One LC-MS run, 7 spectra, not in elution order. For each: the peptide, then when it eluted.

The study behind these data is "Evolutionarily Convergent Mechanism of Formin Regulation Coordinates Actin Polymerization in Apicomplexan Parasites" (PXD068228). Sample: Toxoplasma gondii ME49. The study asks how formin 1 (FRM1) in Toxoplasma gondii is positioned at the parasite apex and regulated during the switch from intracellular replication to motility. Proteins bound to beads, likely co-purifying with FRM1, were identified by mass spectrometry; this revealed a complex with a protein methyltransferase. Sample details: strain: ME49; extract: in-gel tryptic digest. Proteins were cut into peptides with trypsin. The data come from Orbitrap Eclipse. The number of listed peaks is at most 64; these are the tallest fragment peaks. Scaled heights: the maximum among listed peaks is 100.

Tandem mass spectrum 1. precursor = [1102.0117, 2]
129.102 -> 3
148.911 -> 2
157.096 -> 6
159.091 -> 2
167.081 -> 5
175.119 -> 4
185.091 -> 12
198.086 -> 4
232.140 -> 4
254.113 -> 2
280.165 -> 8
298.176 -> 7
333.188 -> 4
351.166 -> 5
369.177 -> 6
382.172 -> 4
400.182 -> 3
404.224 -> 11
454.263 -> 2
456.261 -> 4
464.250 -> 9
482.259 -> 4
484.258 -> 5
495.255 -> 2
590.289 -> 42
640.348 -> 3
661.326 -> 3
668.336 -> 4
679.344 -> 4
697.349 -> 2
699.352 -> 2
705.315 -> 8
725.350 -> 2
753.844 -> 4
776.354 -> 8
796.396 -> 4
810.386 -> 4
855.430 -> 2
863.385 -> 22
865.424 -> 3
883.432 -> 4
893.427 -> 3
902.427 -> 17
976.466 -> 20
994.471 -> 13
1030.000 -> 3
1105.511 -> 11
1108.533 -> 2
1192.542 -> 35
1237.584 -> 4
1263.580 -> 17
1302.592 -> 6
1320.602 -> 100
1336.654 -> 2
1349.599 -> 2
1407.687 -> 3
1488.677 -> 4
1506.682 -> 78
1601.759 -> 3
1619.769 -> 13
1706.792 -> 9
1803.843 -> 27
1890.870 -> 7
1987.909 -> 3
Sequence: GSAPSPSLWGASELSADGEATGR, probability 0.90
Fragment assignments: 175.12 is y1; 232.14 is y2; 333.19 is y3; 404.22 is y4; 590.29 is y6; 705.32 is y7; 776.35 is y8; 863.39 is y9; 976.47 is y10; 1105.51 is y11; 1192.54 is y12; 1263.58 is y13; 1320.60 is y14; 1506.68 is y15; 753.84 is y15^2+; 1619.77 is y16; 810.39 is y16^2+; 1706.79 is y17; 1803.84 is y18; 902.43 is y18^2+; 1890.87 is y19; 994.47 is y20^2+; 400.18 is b5; 697.35 is b8; 883.43 is b9; 1302.59 is y14-18; 1488.68 is y15-18; 1601.76 is y16-18; 893.43 is y18-18^2+; 198.09 is b3-18; 382.17 is b5-18; 679.34 is b8-18; 865.42 is b9-18; 855.43 is a9; 157.10 is PS-28 internal; 167.08 is PS-18 internal; 185.09 is PS internal; 280.17 is PSL-18 internal; 298.18 is PSL internal; 369.18 is PSPS internal; 482.26 is PSPSL internal; 484.26 is PSLW internal; 668.34 is PSPSLW internal; 159.09 is imm(W)
Elution time: 76.3 minutes

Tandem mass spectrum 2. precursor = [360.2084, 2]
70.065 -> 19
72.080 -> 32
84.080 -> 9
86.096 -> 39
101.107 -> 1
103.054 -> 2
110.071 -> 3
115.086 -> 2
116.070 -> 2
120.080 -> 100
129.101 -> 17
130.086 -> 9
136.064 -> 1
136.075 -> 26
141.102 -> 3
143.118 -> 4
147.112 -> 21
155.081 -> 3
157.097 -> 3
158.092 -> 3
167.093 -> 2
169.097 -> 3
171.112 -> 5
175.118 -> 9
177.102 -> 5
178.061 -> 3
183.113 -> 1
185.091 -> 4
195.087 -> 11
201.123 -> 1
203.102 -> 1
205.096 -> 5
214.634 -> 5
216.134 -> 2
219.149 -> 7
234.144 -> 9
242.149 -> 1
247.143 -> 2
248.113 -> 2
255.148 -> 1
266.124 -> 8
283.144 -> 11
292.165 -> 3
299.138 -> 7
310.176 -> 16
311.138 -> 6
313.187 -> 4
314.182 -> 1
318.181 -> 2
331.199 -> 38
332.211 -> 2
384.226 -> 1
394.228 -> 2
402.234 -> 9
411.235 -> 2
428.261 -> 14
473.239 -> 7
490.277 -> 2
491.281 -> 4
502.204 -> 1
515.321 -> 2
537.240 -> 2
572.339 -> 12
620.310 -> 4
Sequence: FGLAPSK, probability 0.99
Fragment assignments: 147.11 is y1; 234.14 is y2; 331.20 is y3; 402.23 is y4; 515.32 is y5; 572.34 is y6; 205.10 is b2; 318.18 is b3; 129.10 is y1-18; 130.09 is y1-17; 216.13 is y2-18; 313.19 is y3-18; 384.23 is y4-18; 177.10 is a2; 141.10 is AP-28 internal; 143.12 is GL-28 internal; 157.10 is PS-28 internal; 169.10 is AP internal; 171.11 is GL internal; 185.09 is PS internal; 242.15 is GLA internal; 70.07 is imm(P); 84.08 is imm(K-17); 86.10 is imm(L/I); 101.11 is imm(K); 120.08 is imm(F)
Elution time: 25.9 minutes

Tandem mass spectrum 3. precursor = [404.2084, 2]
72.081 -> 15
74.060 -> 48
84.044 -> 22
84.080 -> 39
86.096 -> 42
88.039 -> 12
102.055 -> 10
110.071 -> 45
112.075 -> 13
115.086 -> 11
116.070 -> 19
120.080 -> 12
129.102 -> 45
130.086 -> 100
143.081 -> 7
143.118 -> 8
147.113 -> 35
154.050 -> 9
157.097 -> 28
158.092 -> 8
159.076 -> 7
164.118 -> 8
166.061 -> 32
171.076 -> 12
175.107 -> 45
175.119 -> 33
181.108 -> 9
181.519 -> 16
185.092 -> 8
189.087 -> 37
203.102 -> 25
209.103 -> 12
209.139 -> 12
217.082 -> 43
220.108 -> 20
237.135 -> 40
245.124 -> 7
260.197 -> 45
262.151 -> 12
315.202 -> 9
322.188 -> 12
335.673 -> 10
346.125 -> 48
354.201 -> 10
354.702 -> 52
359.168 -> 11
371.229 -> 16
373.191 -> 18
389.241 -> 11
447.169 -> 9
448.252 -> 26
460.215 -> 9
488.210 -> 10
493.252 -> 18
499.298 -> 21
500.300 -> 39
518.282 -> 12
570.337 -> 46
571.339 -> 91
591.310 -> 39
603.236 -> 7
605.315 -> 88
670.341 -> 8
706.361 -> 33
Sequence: TTSEELK, probability 0.99
Fragment assignments: 147.11 is y1; 260.20 is y2; 389.24 is y3; 518.28 is y4; 605.32 is y5; 706.36 is y6; 203.10 is b2; 129.10 is y1-18; 130.09 is y1-17; 371.23 is y3-18; 185.09 is b2-18; 74.06 is a1; 175.11 is a2; 346.13 is SEE internal; 447.17 is TSEE internal; 84.04 is imm(E-18); 84.08 is imm(K-17); 86.10 is imm(L/I); 102.06 is imm(E)
Elution time: 11.9 minutes

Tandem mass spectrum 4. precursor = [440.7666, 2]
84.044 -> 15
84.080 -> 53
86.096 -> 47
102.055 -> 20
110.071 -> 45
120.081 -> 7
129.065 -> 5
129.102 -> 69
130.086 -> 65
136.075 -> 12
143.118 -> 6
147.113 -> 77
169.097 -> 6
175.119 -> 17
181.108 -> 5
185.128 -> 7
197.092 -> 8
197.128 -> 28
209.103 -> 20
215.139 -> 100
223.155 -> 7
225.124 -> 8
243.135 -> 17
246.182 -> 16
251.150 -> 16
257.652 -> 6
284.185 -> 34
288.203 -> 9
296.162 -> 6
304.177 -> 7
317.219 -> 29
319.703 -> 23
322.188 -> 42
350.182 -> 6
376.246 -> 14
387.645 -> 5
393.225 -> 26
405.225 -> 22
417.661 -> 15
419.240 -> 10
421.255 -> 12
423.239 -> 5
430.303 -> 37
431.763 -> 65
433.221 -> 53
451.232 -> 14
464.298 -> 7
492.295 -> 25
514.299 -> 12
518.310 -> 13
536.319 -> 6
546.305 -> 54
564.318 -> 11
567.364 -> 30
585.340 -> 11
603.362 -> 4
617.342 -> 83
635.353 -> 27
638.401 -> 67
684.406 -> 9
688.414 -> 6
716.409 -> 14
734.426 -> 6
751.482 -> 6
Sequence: ELAHLAVK, probability 0.99
Fragment assignments: 147.11 is y1; 246.18 is y2; 317.22 is y3; 430.30 is y4; 567.36 is y5; 284.19 is y5^2+; 638.40 is y6; 319.70 is y6^2+; 751.48 is y7; 376.25 is y7^2+; 243.14 is b2; 451.23 is b4; 564.32 is b5; 635.35 is b6; 734.43 is b7; 129.10 is y1-18; 130.09 is y1-17; 225.12 is b2-18; 296.16 is b3-18; 433.22 is b4-18; 546.31 is b5-18; 617.34 is b6-18; 716.41 is b7-18; 102.06 is a1; 215.14 is a2; 423.24 is a4; 536.32 is a5; 431.76 is parent-18^2+; 181.11 is AH-28 internal; 185.13 is LA internal; 209.10 is AH internal; 223.16 is HL-28 internal; 251.15 is HL internal; 322.19 is LAH internal; 393.23 is AHLA internal; 421.26 is HLAV internal; 84.04 is imm(E-18); 84.08 is imm(K-17); 86.10 is imm(L/I); 110.07 is imm(H)
Elution time: 21.2 minutes

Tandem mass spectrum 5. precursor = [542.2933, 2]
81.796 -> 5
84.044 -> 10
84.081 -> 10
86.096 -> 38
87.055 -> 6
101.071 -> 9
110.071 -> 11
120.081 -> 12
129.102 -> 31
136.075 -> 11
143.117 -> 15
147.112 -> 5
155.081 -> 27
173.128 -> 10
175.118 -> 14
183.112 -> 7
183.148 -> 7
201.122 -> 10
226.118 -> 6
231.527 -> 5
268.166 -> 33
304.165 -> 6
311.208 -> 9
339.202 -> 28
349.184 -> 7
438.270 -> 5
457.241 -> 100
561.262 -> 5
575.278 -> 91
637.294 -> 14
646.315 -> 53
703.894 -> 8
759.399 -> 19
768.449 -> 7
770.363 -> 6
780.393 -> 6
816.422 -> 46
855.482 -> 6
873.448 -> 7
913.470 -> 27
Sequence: GLPGLAPESSR, probability 0.99
Fragment assignments: 175.12 is y1; 349.18 is y3; 575.28 is y5; 646.32 is y6; 759.40 is y7; 816.42 is y8; 913.47 is y9; 457.24 is y9^2+; 268.17 is b3; 438.27 is b5; 143.12 is a2; 155.08 is PG internal; 339.20 is PGLA internal; 84.04 is imm(E-18); 86.10 is imm(L/I)
Elution time: 41.9 minutes

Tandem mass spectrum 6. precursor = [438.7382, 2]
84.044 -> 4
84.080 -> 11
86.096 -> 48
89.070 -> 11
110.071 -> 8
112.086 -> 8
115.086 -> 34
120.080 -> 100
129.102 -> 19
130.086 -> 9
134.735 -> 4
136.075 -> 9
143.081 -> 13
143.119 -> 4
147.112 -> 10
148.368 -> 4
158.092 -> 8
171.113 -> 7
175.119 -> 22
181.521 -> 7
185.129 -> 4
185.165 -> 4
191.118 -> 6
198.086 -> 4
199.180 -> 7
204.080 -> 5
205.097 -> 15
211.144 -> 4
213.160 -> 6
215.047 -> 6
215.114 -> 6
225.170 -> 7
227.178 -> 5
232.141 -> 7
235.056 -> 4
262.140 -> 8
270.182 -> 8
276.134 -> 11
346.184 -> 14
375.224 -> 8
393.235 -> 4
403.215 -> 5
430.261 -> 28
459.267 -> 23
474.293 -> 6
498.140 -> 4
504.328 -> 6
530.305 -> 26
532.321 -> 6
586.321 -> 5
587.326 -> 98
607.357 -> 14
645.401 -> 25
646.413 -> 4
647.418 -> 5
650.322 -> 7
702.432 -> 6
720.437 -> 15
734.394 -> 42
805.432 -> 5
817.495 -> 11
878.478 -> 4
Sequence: AAFGALNGR, probability 0.99
Fragment assignments: 175.12 is y1; 232.14 is y2; 346.18 is y3; 459.27 is y4; 530.31 is y5; 587.33 is y6; 734.39 is y7; 805.43 is y8; 403.22 is y8^2+; 143.08 is b2; 158.09 is y1-17; 215.11 is y2-17; 115.09 is a2; 185.13 is AL internal; 205.10 is FG internal; 276.13 is AFG internal; 86.10 is imm(L/I); 112.09 is imm(R-17); 120.08 is imm(F)
Elution time: 29.4 minutes

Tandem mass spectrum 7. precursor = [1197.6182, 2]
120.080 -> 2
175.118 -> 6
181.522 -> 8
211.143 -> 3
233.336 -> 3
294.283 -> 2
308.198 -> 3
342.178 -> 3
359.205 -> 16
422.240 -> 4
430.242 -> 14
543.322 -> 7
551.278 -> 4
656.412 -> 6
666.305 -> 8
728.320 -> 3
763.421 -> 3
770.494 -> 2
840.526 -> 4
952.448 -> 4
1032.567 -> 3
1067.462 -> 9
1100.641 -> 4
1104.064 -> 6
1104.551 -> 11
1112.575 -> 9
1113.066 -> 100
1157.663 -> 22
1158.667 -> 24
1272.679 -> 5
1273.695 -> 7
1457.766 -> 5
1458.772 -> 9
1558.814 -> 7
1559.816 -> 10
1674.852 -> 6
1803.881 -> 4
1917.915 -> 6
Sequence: GLPPLNEDTGQDGPYALILAPSR, probability 0.99
Fragment assignments: 175.12 is y1; 359.21 is y3; 430.24 is y4; 543.32 is y5; 656.41 is y6; 840.53 is y8; 1100.64 is y10; 1157.66 is y11; 1272.68 is y12; 1457.77 is y14; 1558.81 is y15; 342.18 is y3-17; 422.24 is PPLN internal; 551.28 is PPLNE internal; 666.31 is PPLNED internal; 1158.67 is y11 isotope; 1458.77 is y14 isotope; 1559.82 is y15 isotope
Elution time: 97.4 minutes